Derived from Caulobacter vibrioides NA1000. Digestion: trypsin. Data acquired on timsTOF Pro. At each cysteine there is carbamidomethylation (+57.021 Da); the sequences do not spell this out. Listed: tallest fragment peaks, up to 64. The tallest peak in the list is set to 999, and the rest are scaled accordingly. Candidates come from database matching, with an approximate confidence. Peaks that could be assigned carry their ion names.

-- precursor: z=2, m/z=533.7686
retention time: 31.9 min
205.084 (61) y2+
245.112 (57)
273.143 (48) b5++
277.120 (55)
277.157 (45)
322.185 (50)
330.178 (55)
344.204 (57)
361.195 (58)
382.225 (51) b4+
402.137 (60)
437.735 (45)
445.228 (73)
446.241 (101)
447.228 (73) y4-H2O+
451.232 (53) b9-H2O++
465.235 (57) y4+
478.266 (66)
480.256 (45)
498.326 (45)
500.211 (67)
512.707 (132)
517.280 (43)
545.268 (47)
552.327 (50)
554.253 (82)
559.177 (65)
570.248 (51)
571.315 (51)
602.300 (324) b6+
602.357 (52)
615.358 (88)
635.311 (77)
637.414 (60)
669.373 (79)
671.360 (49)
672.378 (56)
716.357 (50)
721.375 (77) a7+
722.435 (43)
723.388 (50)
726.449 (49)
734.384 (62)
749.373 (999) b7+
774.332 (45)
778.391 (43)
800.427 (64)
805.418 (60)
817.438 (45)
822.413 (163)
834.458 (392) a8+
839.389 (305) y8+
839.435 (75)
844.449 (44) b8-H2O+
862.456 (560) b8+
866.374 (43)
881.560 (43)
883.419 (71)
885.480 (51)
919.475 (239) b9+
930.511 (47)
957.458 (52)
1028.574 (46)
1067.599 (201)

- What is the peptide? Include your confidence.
  ARPGYGFLGE
How sure: high
Other candidates: n/a